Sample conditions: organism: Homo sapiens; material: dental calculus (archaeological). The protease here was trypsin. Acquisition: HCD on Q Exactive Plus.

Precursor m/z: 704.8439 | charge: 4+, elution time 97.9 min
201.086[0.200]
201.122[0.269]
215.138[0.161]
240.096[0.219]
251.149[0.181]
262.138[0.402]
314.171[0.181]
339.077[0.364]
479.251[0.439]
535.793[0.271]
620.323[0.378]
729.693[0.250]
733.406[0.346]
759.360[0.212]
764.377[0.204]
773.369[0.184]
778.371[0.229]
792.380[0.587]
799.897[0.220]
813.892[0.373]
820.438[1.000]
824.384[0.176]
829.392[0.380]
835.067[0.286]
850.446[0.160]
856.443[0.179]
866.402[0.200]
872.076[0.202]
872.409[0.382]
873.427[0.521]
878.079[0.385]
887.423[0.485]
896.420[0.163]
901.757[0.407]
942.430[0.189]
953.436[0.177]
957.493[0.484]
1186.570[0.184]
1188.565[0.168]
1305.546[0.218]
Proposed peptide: LAEQGMADRVVEAC[+57.0215]TDLHSIGSTLN[+0.9840]K
Estimated confidence: near certain
Also possible: none found
Mods: carbamidomethylation on C14 and deamidation on N25
Molecular formula: C116H194N34O43S2
Monoisotopic mass: 2815.3480 Da
Precursor error: -0.5 ppm
Intensity explained: 59%
Cleavages seen: 14 of 25
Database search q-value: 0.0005
Measured neutral mass: 2815.346 Da
Order taken from the database: A7-V10, V11-E12, A13-D16, G21-L24, N25-K26
Fragment assignments: 262.138 is y2; 620.323 is y6; 733.406 is y7; 820.438 is y8; 957.493 is y9; 479.251 is y9++; 535.793 is y10++; 759.360 is y14++; 873.427 is y16++; 729.693 is y20+++; 773.369 is y21+++; 792.380 is y22+++; 835.067 is y23+++; 878.079 is y24+++; 901.757 is y25+++; 314.171 is b3; 201.086 is int. AE; 201.122 is int. SI; 215.138 is int. TL; 251.149 is int. LH